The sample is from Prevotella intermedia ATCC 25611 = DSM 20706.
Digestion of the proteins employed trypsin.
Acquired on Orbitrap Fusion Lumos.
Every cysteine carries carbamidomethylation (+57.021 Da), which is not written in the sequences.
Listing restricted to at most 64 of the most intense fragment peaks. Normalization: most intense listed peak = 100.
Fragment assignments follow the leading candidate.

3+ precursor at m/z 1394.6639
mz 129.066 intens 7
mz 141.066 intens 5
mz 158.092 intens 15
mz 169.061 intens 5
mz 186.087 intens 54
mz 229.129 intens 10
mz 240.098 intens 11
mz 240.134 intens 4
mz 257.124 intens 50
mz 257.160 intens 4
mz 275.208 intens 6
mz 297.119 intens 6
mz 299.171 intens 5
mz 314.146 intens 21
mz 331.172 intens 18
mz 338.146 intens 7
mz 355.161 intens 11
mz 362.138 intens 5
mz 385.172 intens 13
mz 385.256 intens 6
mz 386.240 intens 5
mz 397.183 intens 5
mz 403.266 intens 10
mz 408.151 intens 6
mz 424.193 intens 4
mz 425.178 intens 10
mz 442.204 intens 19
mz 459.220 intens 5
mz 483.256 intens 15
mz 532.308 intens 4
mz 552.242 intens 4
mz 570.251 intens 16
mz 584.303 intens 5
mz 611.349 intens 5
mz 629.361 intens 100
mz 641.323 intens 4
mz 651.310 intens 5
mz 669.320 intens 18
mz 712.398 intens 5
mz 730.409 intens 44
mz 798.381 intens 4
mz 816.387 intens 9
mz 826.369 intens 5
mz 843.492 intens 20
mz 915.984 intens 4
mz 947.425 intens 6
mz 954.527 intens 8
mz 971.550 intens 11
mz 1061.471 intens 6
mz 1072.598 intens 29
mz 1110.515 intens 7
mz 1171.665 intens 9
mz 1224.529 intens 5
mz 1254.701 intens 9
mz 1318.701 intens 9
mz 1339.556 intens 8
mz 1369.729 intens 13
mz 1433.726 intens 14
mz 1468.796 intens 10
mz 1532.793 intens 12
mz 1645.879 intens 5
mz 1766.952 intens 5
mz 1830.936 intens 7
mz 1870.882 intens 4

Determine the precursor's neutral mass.
The m/z less the proton mass (1.00728), all multiplied by 3, is 4180.970 Da.

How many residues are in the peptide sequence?
It has 38 residues.

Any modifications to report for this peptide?
Yes - oxidation on M28.

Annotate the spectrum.
* 275.208 = y2 +KK
* 403.266 = y3 +Q
* 532.308 = y4 +E
* 629.361 = y5 +P
* 730.409 = y6 +T
* 843.492 = y7 +L
* 971.550 = y8 +Q
* 1072.598 = y9 +T
* 1171.665 = y10 +V
* 1318.701 = y11 +M(+15.99)
* 1433.726 = y12 +D
* 1532.793 = y13 +V
* 1645.879 = y14 +I
* 915.984 = y16++ +GQ
* 1870.882 = y33++
* 186.087 = b2 +NA
* 257.124 = b3 +A
* 314.146 = b4 +G
* 442.204 = b5 +Q
* 826.369 = b9
* 1110.515 = b12 +GQV
* 385.256 = y3-H2O
* 386.240 = y3-NH3
* 611.349 = y5-H2O
* 712.398 = y6-H2O
* 954.527 = y8-NH3
* 1254.701 = y11-CH4SO
* 1369.729 = y12-CH4SO
* 1468.796 = y13-CH4SO
* 1766.952 = y16-CH4SO
* 169.061 = b2-NH3
* 240.098 = b3-NH3
* 297.119 = b4-NH3
* 424.193 = b5-H2O
* 425.178 = b5-NH3
* 158.092 = a2
* 229.129 = a3
* 129.066 = int AG
* 257.160 = int QK
* 299.171 = int LGQ
* 355.161 = int PEQ
* 362.138 = int VDM(+15.99)
* 385.172 = int PTGE
* 483.256 = int PEQK
* 570.251 = int PTGEGQ

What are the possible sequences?
NAAGQPTGEGQVFMNYDNTNELGQIVDM(+15.99)VTQLTPEQKK (prob. 0.99)

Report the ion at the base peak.
The ion observed at m/z 629.361 is y5. It represents the last 5 residues (PEQKK), charge 1+.

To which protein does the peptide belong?
Biopolymer transporter ExbD (CTM46_04295, A0A2D3LJF0), residues 69 to 106.

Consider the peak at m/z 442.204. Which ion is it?
The identity of the m/z 442.204 peak is b5: the first 5 residues (NAAGQ), charge 1+.

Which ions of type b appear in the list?
b2, b3, b4, b5, b9 and b12.